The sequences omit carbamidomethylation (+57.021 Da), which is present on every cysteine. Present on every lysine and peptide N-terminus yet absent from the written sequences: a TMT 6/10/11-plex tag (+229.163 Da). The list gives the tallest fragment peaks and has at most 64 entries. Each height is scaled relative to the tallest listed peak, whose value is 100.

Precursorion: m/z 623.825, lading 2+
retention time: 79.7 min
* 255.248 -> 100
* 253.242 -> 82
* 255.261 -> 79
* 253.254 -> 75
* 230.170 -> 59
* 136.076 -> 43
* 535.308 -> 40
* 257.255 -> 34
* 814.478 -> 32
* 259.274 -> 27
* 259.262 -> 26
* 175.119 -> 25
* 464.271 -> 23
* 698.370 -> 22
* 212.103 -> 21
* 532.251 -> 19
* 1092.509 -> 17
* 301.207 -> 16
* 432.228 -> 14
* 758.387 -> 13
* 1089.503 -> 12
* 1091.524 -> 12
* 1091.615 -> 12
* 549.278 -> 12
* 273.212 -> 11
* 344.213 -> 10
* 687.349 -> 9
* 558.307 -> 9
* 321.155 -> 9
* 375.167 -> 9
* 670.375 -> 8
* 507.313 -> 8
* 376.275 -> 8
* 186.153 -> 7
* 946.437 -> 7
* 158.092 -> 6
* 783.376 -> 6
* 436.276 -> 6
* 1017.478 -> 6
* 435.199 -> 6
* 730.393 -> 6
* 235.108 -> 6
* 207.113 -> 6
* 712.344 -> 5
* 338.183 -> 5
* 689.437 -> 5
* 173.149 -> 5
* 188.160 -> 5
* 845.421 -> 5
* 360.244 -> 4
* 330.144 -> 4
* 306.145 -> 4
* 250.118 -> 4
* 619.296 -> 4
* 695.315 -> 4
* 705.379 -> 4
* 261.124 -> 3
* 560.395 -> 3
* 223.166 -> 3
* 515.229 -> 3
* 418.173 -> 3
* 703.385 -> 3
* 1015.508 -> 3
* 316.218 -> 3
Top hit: AYAYPNYR (99%)
Molecular formula: C56[13C]4H84N13[15N]O15 | Share of listed intensity explained: 34% | Backbone bonds with an ion: 6 of 7 | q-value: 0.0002 | Protein: Uncharacterized protein (MGAL_10B019598, A0A8B6FN32) | Taxon: Mytilus galloprovincialis | Neutral mass: 1245.635 Da
Labelled peaks: {"230.170": "intact tag", "136.076": "imm(Y)", "535.308": "b3+", "175.119": "y1+", "464.271": "b2+", "698.370": "b4+", "532.251": "y4-NH3+", "301.207": "b1+", "549.278": "y4+", "273.212": "a1+", "321.155": "y2-NH3+", "375.167": "internal YPN", "670.375": "a4+", "507.313": "a3+", "946.437": "y7+", "158.092": "y1-NH3+", "783.376": "y6+", "436.276": "a2+", "435.199": "y3-NH3+", "712.344": "y5+", "338.183": "y2+", "695.315": "y5-NH3+"}

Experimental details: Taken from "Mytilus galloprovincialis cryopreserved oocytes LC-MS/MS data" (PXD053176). The sample was taken from Mytilus galloprovincialis. The sample: material: oocytes; multiplexed conditions: seawater control, DMSO 1.5 M, ethylene glycol 1.5 M, each cryoprotectant with flash freezing or monitored slow freezing; fraction: 3. The sample was digested using trypsin. The peptides were measured on LTQ Orbitrap Elite.